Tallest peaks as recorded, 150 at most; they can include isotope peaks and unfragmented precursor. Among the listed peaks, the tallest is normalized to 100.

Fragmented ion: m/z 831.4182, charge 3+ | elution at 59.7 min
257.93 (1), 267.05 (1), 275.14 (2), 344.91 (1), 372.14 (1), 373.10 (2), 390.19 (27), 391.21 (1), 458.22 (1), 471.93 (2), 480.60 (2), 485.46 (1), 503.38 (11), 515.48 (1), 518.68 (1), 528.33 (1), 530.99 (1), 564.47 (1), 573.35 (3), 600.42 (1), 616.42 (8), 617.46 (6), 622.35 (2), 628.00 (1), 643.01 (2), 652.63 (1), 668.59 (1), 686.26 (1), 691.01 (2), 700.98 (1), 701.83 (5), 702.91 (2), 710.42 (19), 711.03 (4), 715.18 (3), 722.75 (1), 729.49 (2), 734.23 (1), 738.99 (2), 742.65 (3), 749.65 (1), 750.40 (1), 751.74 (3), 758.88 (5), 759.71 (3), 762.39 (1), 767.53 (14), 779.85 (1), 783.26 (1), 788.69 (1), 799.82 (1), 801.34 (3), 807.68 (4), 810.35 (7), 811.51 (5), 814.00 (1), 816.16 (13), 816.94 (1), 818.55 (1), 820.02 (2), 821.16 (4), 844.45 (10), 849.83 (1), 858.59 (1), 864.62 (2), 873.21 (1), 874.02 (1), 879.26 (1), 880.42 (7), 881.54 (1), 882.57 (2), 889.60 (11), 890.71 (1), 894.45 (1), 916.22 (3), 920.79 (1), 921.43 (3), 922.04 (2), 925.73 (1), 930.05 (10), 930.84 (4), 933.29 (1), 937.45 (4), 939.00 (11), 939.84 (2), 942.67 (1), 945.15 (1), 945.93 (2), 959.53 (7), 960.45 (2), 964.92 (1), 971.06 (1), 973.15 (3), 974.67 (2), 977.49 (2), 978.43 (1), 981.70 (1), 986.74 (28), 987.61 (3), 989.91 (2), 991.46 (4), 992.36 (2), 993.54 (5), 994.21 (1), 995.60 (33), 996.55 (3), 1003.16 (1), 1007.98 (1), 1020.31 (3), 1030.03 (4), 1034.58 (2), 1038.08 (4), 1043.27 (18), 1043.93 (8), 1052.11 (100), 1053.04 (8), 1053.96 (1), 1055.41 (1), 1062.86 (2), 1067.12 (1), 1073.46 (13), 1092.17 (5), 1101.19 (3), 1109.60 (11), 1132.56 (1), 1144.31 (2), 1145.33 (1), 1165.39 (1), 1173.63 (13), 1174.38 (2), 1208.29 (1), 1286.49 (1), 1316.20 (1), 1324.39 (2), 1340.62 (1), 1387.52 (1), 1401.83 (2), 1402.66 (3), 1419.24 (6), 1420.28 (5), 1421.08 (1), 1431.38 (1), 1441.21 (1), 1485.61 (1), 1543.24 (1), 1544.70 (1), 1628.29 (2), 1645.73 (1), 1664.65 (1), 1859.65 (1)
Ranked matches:
1) THLYTLVMNPDDTFEVLIDQK	99%
Modified residues: none
Matched intensity: 61%
Backbone bonds with an ion: 11 of 20
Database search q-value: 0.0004
From protein: Calmegin (Clgn, P52194)
Protein's organism: Mus musculus
Residues the ladder does not order: T1-L6, V7-M8, P10-T13
Interpreted peaks:
y2 275.14
y3 390.19
y4 503.38
y5 616.42
y7 844.45
y8 991.46
y12 2+ 710.42
y13 2+ 767.53
y15 2+ 882.57
b8 959.53
b9 1073.46
b15 2+ 889.60
b17 2+ 995.60
b18 2+ 1052.11
b19 2+ 1109.60
b20 2+ 1173.63
y12-NH3 1402.66
b14-H2O 2+ 816.16
b15-H2O 2+ 880.42
b17-H2O 2+ 986.74
b18-H2O 2+ 1043.27
b16-H2O 2+ or y16-H2O 2+ 930.05
y16 2+ or b16 2+ 939.00
y3 13C 391.21
b8 13C 960.45
y8 13C 992.36

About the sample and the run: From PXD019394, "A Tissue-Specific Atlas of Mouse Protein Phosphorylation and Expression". Sample organism: Mus musculus. Tissue protein extracts separated by SDS-PAGE (65 µg), gel slices digested in-gel with trypsin; phosphopeptides enriched by SCX fractionation and IMAC; LC-MS/MS on LTQ-Velos-Orbitrap. Sample details: run type: fraction series; material: testis; extract: phosphopeptides, SCX-IMAC enrichment; fraction: 11. The protein sample was treated with trypsin for digestion. These are CID spectra. MS2 resolution: low (0.5 m/z tolerance).